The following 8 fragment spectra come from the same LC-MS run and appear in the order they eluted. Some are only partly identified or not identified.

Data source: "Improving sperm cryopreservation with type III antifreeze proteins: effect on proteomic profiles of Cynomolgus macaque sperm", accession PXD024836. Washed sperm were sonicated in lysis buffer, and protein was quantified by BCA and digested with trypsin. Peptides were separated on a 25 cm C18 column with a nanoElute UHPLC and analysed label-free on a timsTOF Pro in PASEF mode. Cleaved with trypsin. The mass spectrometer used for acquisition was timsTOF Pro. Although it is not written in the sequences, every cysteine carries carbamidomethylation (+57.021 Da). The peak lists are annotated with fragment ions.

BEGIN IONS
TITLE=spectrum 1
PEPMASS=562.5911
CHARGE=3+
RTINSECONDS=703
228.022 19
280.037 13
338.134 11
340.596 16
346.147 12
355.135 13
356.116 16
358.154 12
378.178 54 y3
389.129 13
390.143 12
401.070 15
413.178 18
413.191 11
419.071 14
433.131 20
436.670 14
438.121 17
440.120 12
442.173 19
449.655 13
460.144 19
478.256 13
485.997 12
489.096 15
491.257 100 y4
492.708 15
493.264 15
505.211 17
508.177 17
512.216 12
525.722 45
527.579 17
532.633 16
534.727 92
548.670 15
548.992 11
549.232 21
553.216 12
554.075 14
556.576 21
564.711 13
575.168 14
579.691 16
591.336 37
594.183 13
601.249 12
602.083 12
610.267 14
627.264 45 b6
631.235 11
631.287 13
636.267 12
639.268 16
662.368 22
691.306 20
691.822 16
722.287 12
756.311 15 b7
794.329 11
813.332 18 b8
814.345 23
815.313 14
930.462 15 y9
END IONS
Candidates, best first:
* SSEHVSEGET[Dehydrated]AVLACK (0.25)
* SSEHVSEGE[Dehydrated]TAVLACK (0.15)
The fragments leave the site open.
Neutral mass: 1684.751 Da

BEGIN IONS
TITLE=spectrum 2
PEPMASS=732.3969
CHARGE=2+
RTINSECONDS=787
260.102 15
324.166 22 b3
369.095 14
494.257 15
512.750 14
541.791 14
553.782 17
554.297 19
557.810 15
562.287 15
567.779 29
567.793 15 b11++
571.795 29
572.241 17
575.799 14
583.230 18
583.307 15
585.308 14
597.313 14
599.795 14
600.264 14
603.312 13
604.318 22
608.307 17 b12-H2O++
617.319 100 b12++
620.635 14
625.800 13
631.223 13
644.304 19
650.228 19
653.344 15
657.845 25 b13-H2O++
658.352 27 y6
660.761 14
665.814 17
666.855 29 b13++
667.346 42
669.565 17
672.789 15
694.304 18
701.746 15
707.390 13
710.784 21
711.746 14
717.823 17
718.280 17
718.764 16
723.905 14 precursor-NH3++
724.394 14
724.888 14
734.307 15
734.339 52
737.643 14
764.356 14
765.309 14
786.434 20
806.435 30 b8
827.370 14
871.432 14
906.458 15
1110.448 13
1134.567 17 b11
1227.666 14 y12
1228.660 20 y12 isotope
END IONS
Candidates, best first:
* VHSSGKPIPACVVL (0.70)
Neutral mass: 1462.779 Da

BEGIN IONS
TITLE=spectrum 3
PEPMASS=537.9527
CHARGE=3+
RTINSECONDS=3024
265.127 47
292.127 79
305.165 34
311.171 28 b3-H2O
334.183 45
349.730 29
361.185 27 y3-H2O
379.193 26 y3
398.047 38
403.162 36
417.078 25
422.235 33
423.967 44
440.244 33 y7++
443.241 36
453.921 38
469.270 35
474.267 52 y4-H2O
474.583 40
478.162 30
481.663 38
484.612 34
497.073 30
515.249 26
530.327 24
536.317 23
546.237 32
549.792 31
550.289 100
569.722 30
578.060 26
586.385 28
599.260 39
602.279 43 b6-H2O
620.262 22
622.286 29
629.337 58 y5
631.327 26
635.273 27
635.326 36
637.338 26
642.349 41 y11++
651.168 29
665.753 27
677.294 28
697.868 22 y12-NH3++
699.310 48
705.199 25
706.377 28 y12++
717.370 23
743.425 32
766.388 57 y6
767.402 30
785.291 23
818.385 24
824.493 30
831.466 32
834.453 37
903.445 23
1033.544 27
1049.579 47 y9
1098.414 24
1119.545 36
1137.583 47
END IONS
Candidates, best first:
* TVQYAGLLHHLTMK (0.80)
Neutral mass: 1610.836 Da

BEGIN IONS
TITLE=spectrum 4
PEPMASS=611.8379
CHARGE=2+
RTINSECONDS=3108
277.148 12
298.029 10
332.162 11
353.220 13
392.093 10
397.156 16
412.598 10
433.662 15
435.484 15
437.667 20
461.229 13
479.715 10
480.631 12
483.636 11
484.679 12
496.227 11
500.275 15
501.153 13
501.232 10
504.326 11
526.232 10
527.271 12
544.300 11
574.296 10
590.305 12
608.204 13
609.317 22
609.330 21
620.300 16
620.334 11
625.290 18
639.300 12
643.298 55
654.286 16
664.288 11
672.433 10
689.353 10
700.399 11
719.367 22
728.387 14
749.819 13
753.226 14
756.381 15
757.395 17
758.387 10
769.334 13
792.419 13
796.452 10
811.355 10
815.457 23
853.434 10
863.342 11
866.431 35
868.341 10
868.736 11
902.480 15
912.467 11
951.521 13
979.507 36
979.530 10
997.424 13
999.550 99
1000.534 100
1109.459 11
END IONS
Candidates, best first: not identified
Neutral mass: 1221.661 Da

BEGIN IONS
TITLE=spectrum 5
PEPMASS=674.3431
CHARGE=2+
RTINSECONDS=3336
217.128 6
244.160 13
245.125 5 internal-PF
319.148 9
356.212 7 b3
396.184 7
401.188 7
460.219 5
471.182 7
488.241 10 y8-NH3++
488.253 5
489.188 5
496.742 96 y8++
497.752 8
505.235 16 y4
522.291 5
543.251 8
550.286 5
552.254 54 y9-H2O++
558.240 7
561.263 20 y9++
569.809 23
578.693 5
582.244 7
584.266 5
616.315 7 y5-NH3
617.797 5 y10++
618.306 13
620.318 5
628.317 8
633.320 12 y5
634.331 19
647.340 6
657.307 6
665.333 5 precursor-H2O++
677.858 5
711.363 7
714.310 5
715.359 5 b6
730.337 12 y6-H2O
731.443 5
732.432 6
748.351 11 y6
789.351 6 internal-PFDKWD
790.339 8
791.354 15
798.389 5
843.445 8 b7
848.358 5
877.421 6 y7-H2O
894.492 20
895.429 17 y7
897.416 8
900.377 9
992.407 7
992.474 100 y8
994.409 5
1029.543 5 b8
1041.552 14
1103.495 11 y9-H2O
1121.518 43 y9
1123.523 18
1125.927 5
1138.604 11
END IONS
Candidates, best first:
* LLEPFDKWDGK (0.99)
PTMs: none
Calculated monoisotopic mass: 1346.6871 Da
Neutral mass: 1346.672 Da
Specificity: one end was not made by the enzyme

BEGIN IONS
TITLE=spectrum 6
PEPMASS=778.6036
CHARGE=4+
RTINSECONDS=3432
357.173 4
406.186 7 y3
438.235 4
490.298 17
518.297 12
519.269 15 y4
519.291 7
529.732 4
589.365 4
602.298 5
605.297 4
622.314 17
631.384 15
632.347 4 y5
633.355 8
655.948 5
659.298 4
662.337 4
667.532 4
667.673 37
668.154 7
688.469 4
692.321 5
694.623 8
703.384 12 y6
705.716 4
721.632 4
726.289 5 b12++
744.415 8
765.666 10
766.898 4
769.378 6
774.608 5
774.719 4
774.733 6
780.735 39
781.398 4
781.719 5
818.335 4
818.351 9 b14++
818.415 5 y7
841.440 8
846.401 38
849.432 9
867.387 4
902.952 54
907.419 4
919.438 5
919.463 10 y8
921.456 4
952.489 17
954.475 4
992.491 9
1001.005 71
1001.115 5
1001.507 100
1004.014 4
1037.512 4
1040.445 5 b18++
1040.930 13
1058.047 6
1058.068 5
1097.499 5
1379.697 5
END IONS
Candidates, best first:
* LQENN[Deamidated]HCHVACSALITDDLTDAIICAR (0.35)
* LQEN[Deamidated]NHCHVACSALITDDLTDAIICAR (0.30)
* LQ[Deamidated]ENNHCHVACSALITDDLTDAIICAR (0.20)
The fragments leave the site open.
Neutral mass: 3110.385 Da

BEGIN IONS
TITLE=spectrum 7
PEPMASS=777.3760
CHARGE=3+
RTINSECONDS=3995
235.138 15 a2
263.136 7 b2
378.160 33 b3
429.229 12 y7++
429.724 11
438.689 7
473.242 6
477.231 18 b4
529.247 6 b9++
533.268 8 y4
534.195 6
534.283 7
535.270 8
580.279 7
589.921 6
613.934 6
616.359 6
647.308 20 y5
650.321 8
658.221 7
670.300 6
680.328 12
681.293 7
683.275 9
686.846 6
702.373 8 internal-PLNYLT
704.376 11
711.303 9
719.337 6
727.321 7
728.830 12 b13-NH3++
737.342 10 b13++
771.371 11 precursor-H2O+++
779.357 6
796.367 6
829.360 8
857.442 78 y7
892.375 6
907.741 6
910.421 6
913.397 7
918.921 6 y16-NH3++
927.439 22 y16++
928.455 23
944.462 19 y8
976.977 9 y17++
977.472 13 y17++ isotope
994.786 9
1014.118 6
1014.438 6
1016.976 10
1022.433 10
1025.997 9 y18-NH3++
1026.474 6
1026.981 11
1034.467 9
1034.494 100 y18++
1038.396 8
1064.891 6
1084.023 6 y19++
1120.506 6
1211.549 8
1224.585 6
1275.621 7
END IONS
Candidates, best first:
* YVDVSENHLTDLSPLNYLTH (0.90)
PTMs: none
Calculated monoisotopic mass: 2329.1226 Da
Neutral mass: 2329.106 Da
Specificity: one end was not made by the enzyme

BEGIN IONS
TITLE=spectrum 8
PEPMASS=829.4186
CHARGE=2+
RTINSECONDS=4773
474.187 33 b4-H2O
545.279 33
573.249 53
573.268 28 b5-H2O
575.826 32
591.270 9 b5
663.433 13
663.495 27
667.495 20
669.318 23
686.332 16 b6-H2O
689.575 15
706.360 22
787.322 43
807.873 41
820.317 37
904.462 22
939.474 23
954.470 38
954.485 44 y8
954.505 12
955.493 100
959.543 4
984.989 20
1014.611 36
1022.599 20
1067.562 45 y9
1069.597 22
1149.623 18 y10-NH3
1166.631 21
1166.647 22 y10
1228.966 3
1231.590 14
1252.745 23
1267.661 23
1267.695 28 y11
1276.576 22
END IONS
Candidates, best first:
* DFQTVLPSFELFSK (0.90)
PTMs: none
Calculated monoisotopic mass: 1656.8399 Da
Neutral mass: 1656.823 Da